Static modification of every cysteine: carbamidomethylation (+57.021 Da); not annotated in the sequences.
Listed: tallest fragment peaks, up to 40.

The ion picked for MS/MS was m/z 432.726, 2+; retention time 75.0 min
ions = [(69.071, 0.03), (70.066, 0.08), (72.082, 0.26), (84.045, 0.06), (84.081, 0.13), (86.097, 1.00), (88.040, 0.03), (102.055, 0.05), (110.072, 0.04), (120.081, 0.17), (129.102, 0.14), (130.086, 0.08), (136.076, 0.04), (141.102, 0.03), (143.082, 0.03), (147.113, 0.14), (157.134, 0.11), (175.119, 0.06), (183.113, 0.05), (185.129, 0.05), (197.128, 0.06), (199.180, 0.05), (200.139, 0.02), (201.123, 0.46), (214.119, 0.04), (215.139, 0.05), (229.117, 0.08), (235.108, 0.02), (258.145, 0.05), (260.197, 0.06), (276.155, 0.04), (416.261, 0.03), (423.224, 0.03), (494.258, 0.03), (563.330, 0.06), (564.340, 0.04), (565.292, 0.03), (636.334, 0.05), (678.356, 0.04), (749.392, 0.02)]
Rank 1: DLAAAFEK [confident, 99%]
Mods: none
Bond coverage: 6 of 7
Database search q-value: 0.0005
From protein: Enoyl reductase (ER) domain-containing protein (LOC100797559, I1JEV3)
Taxon: Glycine max
Residues the ladder does not order: D1-L2
Matched peaks: imm(L/I) = 86.097, a2 = 201.123, imm(F) = 120.081, y1-H2O = 129.102, y1 = 147.113, imm(K-NH3) = 84.081, LA-CO internal = 157.134, b2 = 229.117, y1-NH3 = 130.086, imm(E-H2O) = 84.045, y2-H2O = 258.145, y6 = 636.334, imm(E) = 102.055, LA internal = 185.129, AAA internal = 214.119, y2 = 276.155, a1 = 88.040, y3 = 423.224, y5 = 565.292, y4 = 494.258, AA internal = 143.082

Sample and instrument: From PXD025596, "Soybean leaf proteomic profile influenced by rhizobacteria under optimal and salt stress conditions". Taxon: Glycine max. Experimental condition: material: leaf; setting: growth chamber, vermiculite; time: 28 days after planting. Protease used: trypsin. MS used: Q Exactive HF.